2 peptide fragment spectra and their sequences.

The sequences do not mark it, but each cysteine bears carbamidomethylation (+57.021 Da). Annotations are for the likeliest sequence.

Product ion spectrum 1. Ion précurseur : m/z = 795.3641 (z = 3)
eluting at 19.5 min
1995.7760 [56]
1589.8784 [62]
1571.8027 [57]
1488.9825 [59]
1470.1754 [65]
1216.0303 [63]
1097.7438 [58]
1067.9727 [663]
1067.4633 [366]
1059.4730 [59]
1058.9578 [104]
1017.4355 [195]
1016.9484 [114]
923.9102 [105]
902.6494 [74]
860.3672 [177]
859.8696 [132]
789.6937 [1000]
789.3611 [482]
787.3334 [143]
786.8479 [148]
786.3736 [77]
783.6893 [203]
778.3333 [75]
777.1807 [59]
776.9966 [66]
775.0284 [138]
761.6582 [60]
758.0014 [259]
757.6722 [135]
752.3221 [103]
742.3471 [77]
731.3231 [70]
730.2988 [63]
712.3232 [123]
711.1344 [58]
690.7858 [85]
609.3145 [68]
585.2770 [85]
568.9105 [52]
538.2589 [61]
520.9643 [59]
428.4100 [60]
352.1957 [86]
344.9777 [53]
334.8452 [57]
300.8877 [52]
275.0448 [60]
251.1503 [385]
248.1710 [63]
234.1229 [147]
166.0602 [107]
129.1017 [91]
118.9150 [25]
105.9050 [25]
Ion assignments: 585.2770 y10^2, 859.8696 y14^2, 923.9102 y15^2, 1016.9484 y17^2, 1067.4633 y18^2, 757.6722 y19^3, 251.1503 b2, 352.1957 b3, 538.2589 b5, 1058.9578 y18-17^2, 787.3334 b13-18^2, 789.3611 prec-18^3, 789.6937 prec-17^3, 758.0014 y19^3 13C, 860.3672 y14^2 13C, 1067.9727 y18^2 13C
Putative IDs:
* IHTGEKPYECSECGKAFSQR [0.90]
PTMs: only the fixed ones | Measured neutral mass: 2383.070 Da

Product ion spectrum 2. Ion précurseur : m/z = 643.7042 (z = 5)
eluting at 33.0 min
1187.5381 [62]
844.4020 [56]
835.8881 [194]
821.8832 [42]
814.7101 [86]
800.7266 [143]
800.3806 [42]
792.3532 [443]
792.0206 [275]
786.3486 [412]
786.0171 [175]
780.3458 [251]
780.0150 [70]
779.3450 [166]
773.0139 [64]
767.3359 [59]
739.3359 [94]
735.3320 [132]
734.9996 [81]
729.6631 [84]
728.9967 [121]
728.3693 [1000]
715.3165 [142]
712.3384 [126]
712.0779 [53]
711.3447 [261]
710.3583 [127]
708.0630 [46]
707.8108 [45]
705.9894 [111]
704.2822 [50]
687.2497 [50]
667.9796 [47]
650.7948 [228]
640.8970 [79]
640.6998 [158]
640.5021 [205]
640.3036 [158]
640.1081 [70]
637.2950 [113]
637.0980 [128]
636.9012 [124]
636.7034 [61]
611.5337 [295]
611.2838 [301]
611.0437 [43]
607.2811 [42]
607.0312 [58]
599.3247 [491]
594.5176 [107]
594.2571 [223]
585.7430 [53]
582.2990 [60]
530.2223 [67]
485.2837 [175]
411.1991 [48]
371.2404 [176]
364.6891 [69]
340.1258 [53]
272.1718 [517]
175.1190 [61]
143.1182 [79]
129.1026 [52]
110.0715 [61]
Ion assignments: 175.1190 y1, 272.1718 y2, 371.2404 y3, 485.2837 y4, 599.3247 y5, 728.3693 y6, 364.6891 y6^2, 340.1258 b3, 530.2223 b9^2, 594.2571 b10^2, 650.7948 b11^2, 715.3165 b12^2, 779.3450 b13^2, 835.8881 b14^2, 705.9894 b18^3, 734.9996 b19^3, 773.0139 b20^3, 1187.5381 b21^2, 792.0206 b21^3, 582.2990 y5-17, 710.3583 y6-18, 711.3447 y6-17, 585.7430 b10-17^2, 640.1081 prec-18^5, 640.3036 prec-17^5, 110.0715 Imm-H, 640.5021 prec-17^5 13C, 640.6998 prec-17^5 13C2, 640.8970 prec-17^5 13C3, 735.3320 b19^3 13C, 792.3532 b21^3 13C
Putative IDs:
* HSDEGKEFEQIEQLKSDDSNGIENNVPR [0.99]
PTMs: none | Measured neutral mass: 3213.485 Da

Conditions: Fragmentation technique: HCD. Material: synthetic peptides.